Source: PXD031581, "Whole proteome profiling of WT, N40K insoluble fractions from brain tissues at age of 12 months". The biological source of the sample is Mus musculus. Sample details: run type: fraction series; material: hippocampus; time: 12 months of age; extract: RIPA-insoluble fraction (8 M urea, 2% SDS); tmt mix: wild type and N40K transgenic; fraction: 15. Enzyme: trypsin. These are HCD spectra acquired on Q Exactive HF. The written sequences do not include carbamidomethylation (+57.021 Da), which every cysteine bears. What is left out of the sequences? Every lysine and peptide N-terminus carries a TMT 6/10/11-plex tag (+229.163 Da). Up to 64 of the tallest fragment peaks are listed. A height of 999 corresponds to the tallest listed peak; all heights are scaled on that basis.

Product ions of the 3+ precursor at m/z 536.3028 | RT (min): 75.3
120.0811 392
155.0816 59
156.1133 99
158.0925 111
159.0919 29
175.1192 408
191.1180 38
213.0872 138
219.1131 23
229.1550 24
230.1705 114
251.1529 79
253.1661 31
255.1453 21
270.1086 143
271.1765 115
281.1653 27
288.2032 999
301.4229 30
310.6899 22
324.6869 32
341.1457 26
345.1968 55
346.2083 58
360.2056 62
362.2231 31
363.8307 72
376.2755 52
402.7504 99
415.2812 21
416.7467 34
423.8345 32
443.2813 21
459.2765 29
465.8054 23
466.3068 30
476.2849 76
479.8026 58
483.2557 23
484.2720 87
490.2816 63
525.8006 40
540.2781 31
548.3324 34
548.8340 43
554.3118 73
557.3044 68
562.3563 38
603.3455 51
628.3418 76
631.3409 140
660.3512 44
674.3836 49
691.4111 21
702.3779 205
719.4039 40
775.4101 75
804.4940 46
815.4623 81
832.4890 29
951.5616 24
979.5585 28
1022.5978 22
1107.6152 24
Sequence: DRFAIFAGPDLR
Est. probability: 0.99
Modifications: only the fixed ones
Chemical formula: C71[13C]4H116N19[15N]O19
Precursor mass error: +2.2 ppm
Share of listed intensity explained: 78%
Bond coverage: 10 of 11
From protein: Netrin-G2 (Ntng2, Q8R4F1)
Location: 217-228
Organism: Mus musculus
Stretches of unproven order: P9-D10
Explained peaks: 120.0811 Imm-F, 155.0816 int(GP), 158.0925 y1-NH3, 175.1192 y1, 191.1180 int(FA-CO), 213.0872 int(PD), 219.1131 int(FA), 230.1705 cleaved tag, 251.1529 b2++, 270.1086 int(GPD), 271.1765 y2-NH3, 288.2032 y2, 324.6869 b3++, 341.1457 int(AGPD), 345.1968 b1, 360.2056 b4++, 416.7467 b5++, 483.2557 y4-NH3, 484.2720 b2-NH3, 490.2816 b6++, 525.8006 b7++, 540.2781 y5-NH3, 554.3118 b8++, 557.3044 y5, 628.3418 y6, 631.3409 b3-NH3, 660.3512 b10++, 691.4111 a4, 702.3779 b4-NH3, 719.4039 b4, 775.4101 y7, 804.4940 a5, 815.4623 b5-NH3, 832.4890 b5, 951.5616 a6, 979.5585 b6, 1107.6152 b8